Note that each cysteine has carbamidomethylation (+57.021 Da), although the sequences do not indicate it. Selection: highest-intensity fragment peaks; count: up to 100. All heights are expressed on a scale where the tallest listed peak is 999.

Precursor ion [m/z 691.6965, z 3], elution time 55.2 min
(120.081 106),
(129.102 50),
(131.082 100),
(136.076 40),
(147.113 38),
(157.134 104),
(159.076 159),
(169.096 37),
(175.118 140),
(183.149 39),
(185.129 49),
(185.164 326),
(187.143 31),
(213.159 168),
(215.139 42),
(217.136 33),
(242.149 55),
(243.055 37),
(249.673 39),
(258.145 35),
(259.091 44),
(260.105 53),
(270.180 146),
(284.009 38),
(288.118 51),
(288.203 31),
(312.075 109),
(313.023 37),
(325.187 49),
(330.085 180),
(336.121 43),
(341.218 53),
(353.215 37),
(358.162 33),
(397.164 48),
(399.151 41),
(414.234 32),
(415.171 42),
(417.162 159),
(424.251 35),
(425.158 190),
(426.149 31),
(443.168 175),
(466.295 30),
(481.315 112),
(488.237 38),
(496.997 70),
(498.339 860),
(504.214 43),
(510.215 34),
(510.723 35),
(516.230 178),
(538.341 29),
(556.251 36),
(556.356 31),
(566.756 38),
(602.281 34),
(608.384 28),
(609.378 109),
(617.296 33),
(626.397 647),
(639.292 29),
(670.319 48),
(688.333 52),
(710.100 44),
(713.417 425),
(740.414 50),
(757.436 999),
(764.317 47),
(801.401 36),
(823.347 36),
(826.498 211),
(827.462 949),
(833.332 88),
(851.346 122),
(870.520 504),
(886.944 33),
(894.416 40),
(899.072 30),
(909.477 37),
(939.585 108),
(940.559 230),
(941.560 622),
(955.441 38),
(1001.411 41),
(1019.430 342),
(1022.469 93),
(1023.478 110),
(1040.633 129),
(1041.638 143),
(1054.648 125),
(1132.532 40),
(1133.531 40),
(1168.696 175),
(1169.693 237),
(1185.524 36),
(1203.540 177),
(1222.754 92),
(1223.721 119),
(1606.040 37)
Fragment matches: 131.082 = a2, 157.134 = int(AI-CO), 159.076 = b2, 169.096 = int(PA), 175.118 = y1, 185.129 = int(AI), 249.673 = y4^2+, 259.091 = int(EE), 260.105 = int(MQ), 288.118 = b3, 288.203 = y2, 336.121 = int(TM[Oxidation]S), 353.215 = int(PAIA), 358.162 = int(EEV), 399.151 = b4-H2O, 417.162 = b4, 481.315 = y4-NH3, 488.237 = a5, 498.339 = y4, 516.230 = b5, 626.397 = y5, 740.414 = y6-NH3, 757.436 = y6, 764.317 = b7, 823.347 = a8, 833.332 = b8-H2O, 851.346 = b8, 870.520 = y7, 941.560 = y8, 955.441 = b10-CH4SO, 1019.430 = b10, 1054.648 = y9
Rank 1: SAEEVTM[Oxidation]SPAIAIMQPILR - 99%
Mods: oxidation on M7
Elemental formula: C89H153N23O29S2
Calculated mass: 2072.0646 Da
Share of listed intensity explained: 48%
Bond coverage: 14 of 18
Species: Homo sapiens
Order not fixed by the main ion series: S1-A2, T6-M7, P9-A10, P16-I17

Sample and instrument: The sample was sourced from Homo sapiens. The proteins underwent trypsin digestion. Peptides were fragmented with HCD.